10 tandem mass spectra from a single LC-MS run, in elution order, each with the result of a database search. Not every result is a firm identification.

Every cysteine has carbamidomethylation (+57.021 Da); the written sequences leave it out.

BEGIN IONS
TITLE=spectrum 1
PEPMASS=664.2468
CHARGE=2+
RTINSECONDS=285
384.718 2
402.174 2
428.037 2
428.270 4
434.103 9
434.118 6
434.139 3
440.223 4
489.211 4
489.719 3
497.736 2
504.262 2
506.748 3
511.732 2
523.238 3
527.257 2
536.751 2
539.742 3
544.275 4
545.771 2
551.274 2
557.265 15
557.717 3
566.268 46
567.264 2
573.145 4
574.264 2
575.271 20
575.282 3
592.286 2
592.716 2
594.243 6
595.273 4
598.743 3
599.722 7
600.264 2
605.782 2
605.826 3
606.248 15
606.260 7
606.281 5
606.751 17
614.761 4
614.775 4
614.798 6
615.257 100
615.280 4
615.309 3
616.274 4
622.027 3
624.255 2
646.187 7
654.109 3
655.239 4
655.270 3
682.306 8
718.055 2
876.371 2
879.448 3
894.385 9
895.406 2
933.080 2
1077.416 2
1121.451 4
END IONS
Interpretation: HDT[+79.9663]PDSS[+79.9663]PRR - fairly high, 90% or HDT[+79.9663]PDS[+79.9663]SPRR - very low, 5%
Mass error: +2.7 ppm
Matched intensity: 36%
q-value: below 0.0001
Protein match: BUD13 homolog (BUD13, Q9BRD0)
Location: 121-130
Taxon: Homo sapiens
Assigned peaks for the leading candidate: 428.270 y3 | 434.103 b3 | 489.211 y8-H3PO4²⁺ | 595.273 y4 | 615.257 precursor-H3PO4²⁺ | 646.187 b5 | 655.239 precursor-H2O²⁺ | 682.306 y5 | 876.371 y7-H2O | 894.385 y7

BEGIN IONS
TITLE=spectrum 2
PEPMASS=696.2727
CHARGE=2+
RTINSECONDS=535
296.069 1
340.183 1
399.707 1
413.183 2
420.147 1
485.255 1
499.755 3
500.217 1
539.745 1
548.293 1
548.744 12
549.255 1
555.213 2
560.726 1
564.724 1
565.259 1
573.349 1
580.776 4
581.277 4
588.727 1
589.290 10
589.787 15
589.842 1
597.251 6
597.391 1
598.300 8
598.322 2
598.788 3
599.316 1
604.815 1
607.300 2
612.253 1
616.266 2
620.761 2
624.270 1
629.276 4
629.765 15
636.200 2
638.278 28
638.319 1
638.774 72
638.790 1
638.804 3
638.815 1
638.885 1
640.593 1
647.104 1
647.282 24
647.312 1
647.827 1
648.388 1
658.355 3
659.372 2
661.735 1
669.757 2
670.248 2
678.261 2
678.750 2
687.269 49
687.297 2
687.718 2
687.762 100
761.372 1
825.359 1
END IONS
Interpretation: QS[+79.9663]PSSS[+79.9663]PTRER - medium, 75% or QS[+79.9663]PSSSPT[+79.9663]RER - very low, 10%
Protein match: Choline-phosphate cytidylyltransferase A (PCYT1A, P49585)
Location: 318-328
Taxon: Homo sapiens
Assigned peaks for the leading candidate: 296.069 b2 | 413.183 y6²⁺ | 499.755 y9-H3PO4²⁺ | 500.217 y8²⁺ | 539.745 y9-H2O²⁺ | 548.744 y9²⁺ | 636.200 b6-H3PO4 | 647.282 precursor-H3PO4²⁺ | 658.355 y5 | 687.269 precursor-H2O²⁺ | 687.762 precursor-NH3²⁺ | 825.359 y6

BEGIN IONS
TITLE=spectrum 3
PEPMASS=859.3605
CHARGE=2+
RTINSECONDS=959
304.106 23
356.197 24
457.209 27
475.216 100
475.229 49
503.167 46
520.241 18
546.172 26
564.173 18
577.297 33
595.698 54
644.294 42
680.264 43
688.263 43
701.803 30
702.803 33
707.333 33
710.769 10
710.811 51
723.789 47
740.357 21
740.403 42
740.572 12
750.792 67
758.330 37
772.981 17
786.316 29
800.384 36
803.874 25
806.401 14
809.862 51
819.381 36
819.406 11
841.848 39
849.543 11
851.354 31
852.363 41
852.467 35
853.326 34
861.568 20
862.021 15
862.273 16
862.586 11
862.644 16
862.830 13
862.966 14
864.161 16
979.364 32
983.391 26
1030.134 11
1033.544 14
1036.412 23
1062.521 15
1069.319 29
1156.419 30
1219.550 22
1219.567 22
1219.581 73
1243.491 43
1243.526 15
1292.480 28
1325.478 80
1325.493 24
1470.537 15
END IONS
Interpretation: SDSGKPYY[+79.9663]YNSQTK - medium, 80% or SDSGKPY[+79.9663]YYNSQTK - very low, 15%
Protein match: Pre-mRNA-processing factor 40 homolog A (PRPF40A, O75400)
Location: 192-205
Taxon: Homo sapiens
Assigned peaks for the leading candidate: 457.209 b5-H2O | 475.216 b5 | 577.297 y5 | 740.357 y6 | 758.330 y12²⁺ | 786.316 b13²⁺ | 983.391 y7 | 1243.491 y9 | 1325.478 b11-NH3 | 1470.537 b12

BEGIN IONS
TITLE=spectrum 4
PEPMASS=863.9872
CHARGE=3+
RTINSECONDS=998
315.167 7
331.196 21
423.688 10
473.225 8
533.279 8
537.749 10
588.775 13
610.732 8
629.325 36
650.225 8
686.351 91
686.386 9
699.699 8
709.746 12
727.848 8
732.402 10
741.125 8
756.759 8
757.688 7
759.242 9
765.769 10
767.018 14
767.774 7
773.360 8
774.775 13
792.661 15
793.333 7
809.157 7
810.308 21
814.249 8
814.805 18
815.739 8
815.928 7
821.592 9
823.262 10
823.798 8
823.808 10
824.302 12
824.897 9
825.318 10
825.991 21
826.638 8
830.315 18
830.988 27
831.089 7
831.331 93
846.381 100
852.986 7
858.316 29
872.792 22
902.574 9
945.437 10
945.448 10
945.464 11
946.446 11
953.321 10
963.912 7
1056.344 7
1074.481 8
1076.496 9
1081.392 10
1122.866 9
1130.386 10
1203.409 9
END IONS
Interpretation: HT[+79.9663]PNTS[+79.9663]DNEGSDTEVCGPNSPSK - very low, 25% or HT[+79.9663]PNTSDNEGS[+79.9663]DTEVCGPNSPSK - very low, 15% or HTPNTS[+79.9663]DNEGS[+79.9663]DTEVCGPNSPSK - very low, 15% or HT[+79.9663]PNT[+79.9663]SDNEGSDTEVCGPNSPSK - very low, 10%
Assigned peaks for the leading candidate: 315.167 y6²⁺ | 331.196 y3 | 423.688 y8²⁺ | 473.225 y9²⁺ | 537.749 y10²⁺ | 629.325 y6 | 686.351 y7 | 699.699 b12-NH3²⁺ | 709.746 b13-H3PO4²⁺ | 814.249 b14-H2O²⁺ | 823.262 b14²⁺ | 823.798 b15-H3PO4²⁺ | 824.302 b15-H3PO4²⁺ isotope | 831.331 precursor-H3PO4³⁺ | 846.381 y8 | 858.316 precursor-NH3³⁺ | 872.792 b15²⁺ | 945.448 y9 | 946.446 y9 isotope | 1074.481 y10 | 1081.392 b20-H3PO4²⁺ | 1130.386 b20²⁺

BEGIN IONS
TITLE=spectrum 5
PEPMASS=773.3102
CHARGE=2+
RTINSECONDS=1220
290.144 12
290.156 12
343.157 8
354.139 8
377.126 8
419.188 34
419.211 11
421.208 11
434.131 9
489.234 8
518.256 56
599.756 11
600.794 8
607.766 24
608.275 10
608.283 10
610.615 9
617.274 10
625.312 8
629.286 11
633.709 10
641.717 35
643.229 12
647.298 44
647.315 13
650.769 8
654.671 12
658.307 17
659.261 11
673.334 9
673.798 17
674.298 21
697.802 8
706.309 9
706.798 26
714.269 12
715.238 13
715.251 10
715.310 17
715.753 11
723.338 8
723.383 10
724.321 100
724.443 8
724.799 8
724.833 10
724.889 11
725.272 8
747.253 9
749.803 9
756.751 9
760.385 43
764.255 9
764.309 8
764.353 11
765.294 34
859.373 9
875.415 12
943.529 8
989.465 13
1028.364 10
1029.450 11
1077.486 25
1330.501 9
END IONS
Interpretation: TNS[+79.9663]SSNDLEVEDR - very low, 35% or TNSSS[+79.9663]NDLEVEDR - very low, 30% or TNSS[+79.9663]SNDLEVEDR - very low, 25%
Protein match: Spindle and kinetochore-associated protein 3 (SKA3, Q8IX90)
Location: 315-327
Taxon: Homo sapiens
Assigned peaks for the leading candidate: 290.144 y2 | 419.188 y3 | 518.256 y4 | 629.286 y5-H2O | 647.298 y5 | 673.798 y12-H3PO4²⁺ | 674.298 y12-H3PO4²⁺ isotope | 714.269 y12-NH3²⁺ | 724.321 precursor-H3PO4²⁺ | 760.385 y6 | 764.309 precursor-H2O²⁺ | 875.415 y7 | 989.465 y8 | 1028.364 b9 | 1029.450 b10-H3PO4 | 1330.501 y11

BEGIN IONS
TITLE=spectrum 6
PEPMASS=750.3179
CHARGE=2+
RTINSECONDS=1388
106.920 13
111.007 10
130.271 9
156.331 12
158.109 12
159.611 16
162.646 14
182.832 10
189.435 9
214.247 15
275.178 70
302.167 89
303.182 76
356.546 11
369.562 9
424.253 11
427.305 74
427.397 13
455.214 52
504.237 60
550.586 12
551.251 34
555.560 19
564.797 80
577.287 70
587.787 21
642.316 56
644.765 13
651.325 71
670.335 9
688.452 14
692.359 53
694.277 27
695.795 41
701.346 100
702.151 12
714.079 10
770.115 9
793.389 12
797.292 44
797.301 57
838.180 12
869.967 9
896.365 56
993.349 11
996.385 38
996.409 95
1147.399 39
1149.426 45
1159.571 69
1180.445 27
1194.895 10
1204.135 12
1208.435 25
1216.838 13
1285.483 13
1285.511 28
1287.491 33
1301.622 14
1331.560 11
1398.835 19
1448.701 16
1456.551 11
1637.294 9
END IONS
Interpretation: LTSDSTVY[+79.9663]DYAGK - very low, 35% or LTSDSTVYDY[+79.9663]AGK - very low, 35%
Assigned peaks for the leading candidate: 302.167 b3 | 504.237 b5 | 996.409 y8 | 1180.445 y10-H2O | 1285.511 y11

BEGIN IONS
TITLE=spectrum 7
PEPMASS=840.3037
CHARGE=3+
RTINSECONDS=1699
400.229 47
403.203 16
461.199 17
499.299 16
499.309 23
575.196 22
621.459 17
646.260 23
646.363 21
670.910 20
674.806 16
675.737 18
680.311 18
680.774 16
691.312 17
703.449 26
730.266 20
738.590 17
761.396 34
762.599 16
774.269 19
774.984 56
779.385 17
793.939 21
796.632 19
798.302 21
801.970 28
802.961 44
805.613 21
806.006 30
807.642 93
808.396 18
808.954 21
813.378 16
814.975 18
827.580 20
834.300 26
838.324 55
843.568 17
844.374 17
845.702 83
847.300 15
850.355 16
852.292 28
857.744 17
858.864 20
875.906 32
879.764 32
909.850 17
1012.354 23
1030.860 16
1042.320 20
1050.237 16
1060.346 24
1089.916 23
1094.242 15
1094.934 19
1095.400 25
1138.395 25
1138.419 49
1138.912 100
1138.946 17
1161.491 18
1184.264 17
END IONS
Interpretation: NESEDNKFS[+79.9663]DDS[+79.9663]DDDFVQPR - medium, 75% or NES[+79.9663]EDNKFSDDS[+79.9663]DDDFVQPR - very low, 10%
Protein match: Transcription intermediary factor 1-alpha (TRIM24, O15164)
Location: 1017-1036
Taxon: Homo sapiens
Assigned peaks for the leading candidate: 400.229 y3 | 499.299 y4 | 575.196 b5 | 646.363 y5 | 730.266 y17³⁺ | 761.396 y6 | 807.642 precursor-H3PO4³⁺ | 834.300 precursor-H2O³⁺ | 879.764 b14²⁺ | 1060.346 b17²⁺ | 1138.395 y18²⁺

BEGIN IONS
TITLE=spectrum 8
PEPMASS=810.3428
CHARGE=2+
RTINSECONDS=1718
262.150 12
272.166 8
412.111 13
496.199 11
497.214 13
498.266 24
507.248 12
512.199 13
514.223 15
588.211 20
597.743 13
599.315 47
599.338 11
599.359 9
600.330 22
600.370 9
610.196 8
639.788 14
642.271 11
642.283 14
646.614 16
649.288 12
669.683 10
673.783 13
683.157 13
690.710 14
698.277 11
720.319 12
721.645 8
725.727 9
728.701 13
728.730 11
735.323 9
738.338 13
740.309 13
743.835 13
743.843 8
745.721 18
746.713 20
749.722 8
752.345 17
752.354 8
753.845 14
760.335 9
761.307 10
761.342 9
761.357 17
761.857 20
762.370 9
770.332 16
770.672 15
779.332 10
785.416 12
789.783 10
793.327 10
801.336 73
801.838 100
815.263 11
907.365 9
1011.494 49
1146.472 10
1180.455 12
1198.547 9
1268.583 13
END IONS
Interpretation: QPSS[+79.9663]EPEWTPEPR - low, 45% or QPS[+79.9663]SEPEWTPEPR - low, 45%
Protein match: Protein PRRC2B (PRRC2B, Q5JSZ5)
Location: 911-923
Taxon: Homo sapiens
Assigned peaks for the leading candidate: 498.266 y4 | 599.315 y5 | 761.357 precursor-H3PO4²⁺ | 761.857 precursor-H3PO4²⁺ isotope | 801.336 precursor-H2O²⁺ | 801.838 precursor-NH3²⁺ | 1011.494 y8

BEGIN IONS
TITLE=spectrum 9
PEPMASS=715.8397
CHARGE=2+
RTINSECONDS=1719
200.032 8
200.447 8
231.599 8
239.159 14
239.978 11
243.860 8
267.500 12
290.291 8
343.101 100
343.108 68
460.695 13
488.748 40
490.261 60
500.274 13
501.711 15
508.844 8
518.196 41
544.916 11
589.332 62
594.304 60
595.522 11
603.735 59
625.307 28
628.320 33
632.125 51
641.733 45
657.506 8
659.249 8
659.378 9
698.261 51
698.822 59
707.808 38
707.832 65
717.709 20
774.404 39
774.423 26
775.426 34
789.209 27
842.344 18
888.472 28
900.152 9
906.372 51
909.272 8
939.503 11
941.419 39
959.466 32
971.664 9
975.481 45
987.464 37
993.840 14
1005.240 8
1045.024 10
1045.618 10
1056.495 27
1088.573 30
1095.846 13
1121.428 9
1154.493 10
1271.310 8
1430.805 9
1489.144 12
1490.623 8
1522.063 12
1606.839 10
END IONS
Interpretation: VY[+79.9663]ISNGQVLDSR - fairly high, 90%
Mass error: +3.2 ppm
Matched intensity: 22%
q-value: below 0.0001
Protein match: Selenoprotein K (SELENOK, Q9Y6D0)
Location: 2-13
Taxon: Homo sapiens
Assigned peaks: 343.108 b2 | 490.261 y4 | 589.332 y5 | 774.404 y7 | 842.344 b7 | 941.419 b8 | 975.481 y9 | 1088.573 y10

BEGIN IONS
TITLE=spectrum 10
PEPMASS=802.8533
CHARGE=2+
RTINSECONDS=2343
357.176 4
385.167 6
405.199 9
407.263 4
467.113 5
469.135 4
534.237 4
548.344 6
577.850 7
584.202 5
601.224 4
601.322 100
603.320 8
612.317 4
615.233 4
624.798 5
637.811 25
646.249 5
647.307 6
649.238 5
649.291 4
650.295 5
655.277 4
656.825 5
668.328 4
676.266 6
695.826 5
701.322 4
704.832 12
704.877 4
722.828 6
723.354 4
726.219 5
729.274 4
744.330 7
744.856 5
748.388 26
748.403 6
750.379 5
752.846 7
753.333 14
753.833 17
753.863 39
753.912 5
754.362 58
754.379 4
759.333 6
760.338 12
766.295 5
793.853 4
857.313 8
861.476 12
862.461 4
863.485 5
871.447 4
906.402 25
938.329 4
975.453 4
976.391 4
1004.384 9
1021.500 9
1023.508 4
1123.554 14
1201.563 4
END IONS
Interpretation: VDS[+79.9663]TTCLFPVEEK - low, 50% or VDST[+79.9663]TCLFPVEEK - low, 40% or VDSTT[+79.9663]CLFPVEEK - very low, 10%
Protein match: Glutamine--fructose-6-phosphate aminotransferase [isomerizing] 1 (GFPT1, Q06210)
Location: 259-271
Taxon: Homo sapiens
Assigned peaks for the leading candidate: 405.199 y3 | 584.202 b5 | 601.322 y5 | 646.249 b6-H3PO4 | 726.219 b6-H2O | 748.388 y6 | 753.863 precursor-H3PO4²⁺ | 754.362 precursor-H3PO4²⁺ isotope | 759.333 b7-H3PO4 | 793.853 precursor-H2O²⁺ | 857.313 b7 | 861.476 y7 | 906.402 b8-H3PO4 | 976.391 a8 | 1004.384 b8 | 1021.500 y8

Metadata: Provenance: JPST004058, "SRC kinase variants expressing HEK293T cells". Source species: Homo sapiens. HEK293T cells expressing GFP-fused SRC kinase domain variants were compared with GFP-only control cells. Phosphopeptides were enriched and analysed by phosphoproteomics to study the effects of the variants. The sample: strain: HEK293T; material: cell lysate; extract: TiO2 phosphopeptide enrichment. Digestion was done with trypsin.